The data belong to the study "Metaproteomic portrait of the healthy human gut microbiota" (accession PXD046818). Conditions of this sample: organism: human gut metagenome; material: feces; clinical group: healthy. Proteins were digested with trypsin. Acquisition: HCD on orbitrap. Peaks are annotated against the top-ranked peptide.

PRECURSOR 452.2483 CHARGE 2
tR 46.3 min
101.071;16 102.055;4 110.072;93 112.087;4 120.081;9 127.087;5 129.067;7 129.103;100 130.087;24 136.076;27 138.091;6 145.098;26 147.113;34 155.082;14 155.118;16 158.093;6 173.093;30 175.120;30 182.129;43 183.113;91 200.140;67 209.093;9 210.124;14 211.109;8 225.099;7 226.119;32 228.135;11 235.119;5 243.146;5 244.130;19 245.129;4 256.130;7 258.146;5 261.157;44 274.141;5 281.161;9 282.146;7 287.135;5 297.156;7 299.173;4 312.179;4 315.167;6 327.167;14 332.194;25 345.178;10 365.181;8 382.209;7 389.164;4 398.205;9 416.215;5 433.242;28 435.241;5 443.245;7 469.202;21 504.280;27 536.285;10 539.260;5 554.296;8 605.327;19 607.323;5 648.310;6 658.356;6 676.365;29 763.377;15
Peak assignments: 147.113 is y1, 261.157 is y2, 332.194 is y3, 433.242 is y4, 504.280 is y5, 605.327 is y6, 676.365 is y7, 228.135 is b2, 299.173 is b3, 129.103 is y1-H2O, 130.087 is y1-NH3, 243.146 is y2-H2O, 244.130 is y2-NH3, 315.167 is y3-NH3, 416.215 is y4-NH3, 658.356 is y7-H2O, 210.124 is b2-H2O, 211.109 is b2-NH3, 281.161 is b3-H2O, 282.146 is b3-NH3, 382.209 is b4-H2O, 554.296 is b6-H2O, 101.071 is a1, 200.140 is a2, 443.245 is precursor-H2O²⁺, 256.130 is int(TAT-H2O), 274.141 is int(TAT), 287.135 is int(TAN), 345.178 is int(ATAT)
Putative peptide: QVATATANK
Confidence: very strong, 99%
Elemental formula: C37H66N12O14
Theoretical neutral mass: 902.4821 Da
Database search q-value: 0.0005